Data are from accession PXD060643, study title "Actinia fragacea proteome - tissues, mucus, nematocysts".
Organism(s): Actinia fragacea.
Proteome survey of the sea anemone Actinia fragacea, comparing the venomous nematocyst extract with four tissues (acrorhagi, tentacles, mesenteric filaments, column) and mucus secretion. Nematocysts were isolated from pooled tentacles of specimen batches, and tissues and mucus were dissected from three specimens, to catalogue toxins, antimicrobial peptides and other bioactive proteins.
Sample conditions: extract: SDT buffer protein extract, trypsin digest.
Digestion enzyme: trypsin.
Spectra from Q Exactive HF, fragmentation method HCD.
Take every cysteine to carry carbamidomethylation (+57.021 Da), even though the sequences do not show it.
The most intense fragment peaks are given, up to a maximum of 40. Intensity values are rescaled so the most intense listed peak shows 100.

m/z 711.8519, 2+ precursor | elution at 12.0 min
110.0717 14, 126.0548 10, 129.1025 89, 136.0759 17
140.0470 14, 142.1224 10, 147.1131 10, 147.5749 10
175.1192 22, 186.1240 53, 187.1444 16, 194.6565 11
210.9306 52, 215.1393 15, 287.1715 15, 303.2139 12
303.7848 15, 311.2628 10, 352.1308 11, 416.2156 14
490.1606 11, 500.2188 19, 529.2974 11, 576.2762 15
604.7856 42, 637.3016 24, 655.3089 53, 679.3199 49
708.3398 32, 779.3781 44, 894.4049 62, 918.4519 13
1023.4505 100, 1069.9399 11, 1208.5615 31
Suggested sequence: LTGKEDAANNYAR
Confidence: low
Competing matches: ITGKEDAANNYAR - low
Interpreted peaks (top candidate):
110.0717 14 = unassigned, 126.0548 10 = unassigned, 129.1025 89 = unassigned, 136.0759 17 = Y immonium
140.0470 14 = unassigned, 142.1224 10 = unassigned, 147.1131 10 = unassigned, 147.5749 10 = unassigned
175.1192 22 = y1, 186.1240 53 = internal GK, 187.1444 16 = a2, 194.6565 11 = unassigned
210.9306 52 = unassigned, 215.1393 15 = b2, 287.1715 15 = internal TGK, 303.2139 12 = unassigned
303.7848 15 = unassigned, 311.2628 10 = unassigned, 352.1308 11 = unassigned, 416.2156 14 = internal TGKE
490.1606 11 = unassigned, 500.2188 19 = unassigned, 529.2974 11 = b5, 576.2762 15 = y10^2
604.7856 42 = y11^2, 637.3016 24 = y5, 655.3089 53 = y12^2, 679.3199 49 = unassigned
708.3398 32 = y6, 779.3781 44 = y7, 894.4049 62 = y8, 918.4519 13 = unassigned
1023.4505 100 = y9, 1069.9399 11 = unassigned, 1208.5615 31 = y11